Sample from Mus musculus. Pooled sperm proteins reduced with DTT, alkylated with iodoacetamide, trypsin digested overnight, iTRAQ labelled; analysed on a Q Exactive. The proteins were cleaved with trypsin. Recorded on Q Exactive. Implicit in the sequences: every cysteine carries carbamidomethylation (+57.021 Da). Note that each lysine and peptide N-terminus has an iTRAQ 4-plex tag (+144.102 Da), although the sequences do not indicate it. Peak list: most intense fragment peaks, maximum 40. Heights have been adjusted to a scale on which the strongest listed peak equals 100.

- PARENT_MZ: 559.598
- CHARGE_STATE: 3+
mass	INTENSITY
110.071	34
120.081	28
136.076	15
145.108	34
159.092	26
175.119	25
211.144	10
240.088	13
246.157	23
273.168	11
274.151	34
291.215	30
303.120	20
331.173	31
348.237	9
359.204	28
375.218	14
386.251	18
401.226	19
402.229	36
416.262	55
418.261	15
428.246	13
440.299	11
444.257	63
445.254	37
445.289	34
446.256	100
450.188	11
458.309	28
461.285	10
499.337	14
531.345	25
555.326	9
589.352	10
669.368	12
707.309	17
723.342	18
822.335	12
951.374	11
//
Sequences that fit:
* ISIMHEDWCWR | confident
Modifications: only the fixed ones; Chemical formula: C72[13C]3H109N20[15N]O19S2; Monoisotopic mass: 1675.7721 Da; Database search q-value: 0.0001; Measured neutral mass: 1675.772 Da
Fragment annotation:
  110.071 imm(H)
  145.108 whole tag
  159.092 imm(W)
  175.119 y1
  440.299 b3-H2O
  458.309 b3
  589.352 b4
  707.309 y4
  822.335 y5
  951.374 y6